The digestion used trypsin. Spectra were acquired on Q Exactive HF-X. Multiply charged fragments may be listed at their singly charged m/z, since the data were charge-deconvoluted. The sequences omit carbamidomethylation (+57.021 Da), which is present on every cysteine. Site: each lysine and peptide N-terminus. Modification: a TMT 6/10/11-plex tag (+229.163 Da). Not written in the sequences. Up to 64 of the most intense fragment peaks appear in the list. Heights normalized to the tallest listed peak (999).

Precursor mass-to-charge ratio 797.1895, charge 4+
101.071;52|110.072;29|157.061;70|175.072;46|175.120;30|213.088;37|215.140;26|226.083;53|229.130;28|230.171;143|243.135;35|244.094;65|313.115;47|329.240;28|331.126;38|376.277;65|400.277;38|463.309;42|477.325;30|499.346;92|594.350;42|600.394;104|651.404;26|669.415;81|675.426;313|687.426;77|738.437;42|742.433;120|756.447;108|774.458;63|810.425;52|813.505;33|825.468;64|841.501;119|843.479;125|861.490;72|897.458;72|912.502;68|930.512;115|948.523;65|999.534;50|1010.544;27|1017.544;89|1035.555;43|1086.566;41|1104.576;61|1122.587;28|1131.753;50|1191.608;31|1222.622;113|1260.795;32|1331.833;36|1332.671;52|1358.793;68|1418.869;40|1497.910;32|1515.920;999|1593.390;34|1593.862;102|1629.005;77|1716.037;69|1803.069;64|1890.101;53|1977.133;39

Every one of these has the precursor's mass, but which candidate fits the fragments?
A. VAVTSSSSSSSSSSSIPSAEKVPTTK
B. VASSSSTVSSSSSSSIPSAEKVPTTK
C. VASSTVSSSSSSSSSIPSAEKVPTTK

A, VAVTSSSSSSSSSSSIPSAEKVPTTK. Matched b and y ion counts: 23 for A, 18 for B and 20 for C.

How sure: 0.99
Peak labels: y10 (1515.920) | y4 (675.426) | tag ion (230.171) | b7-H2O (843.479) | int. PSAEK (742.433) | int. PSAEKV (841.501) | b8-H2O (930.512) | b6-H2O (756.447) | b4 (600.394) | b3 (499.346) | b9-H2O (1017.544) | b5-H2O (669.415) | y11 (1629.005) | b5 (687.426) | b7 (861.490) | int. SS-H2O (157.061) | y12 (1716.037) | y1 (376.277) | b8 (948.523) | y13 (1803.069) | b6 (774.458) | b10-H2O (1104.576) | y14 (1890.101) | y6 (1131.753) | int. SS (175.072) | b9 (1035.555) | y9 (1418.869) | y15 (1977.133) | b2 (400.277) | y8 (1331.833) | y10-H2O (1497.910) | y7 (1260.795) | b11-H2O (1191.608) | y2 (477.325) | b10 (1122.587) | b1 (329.240)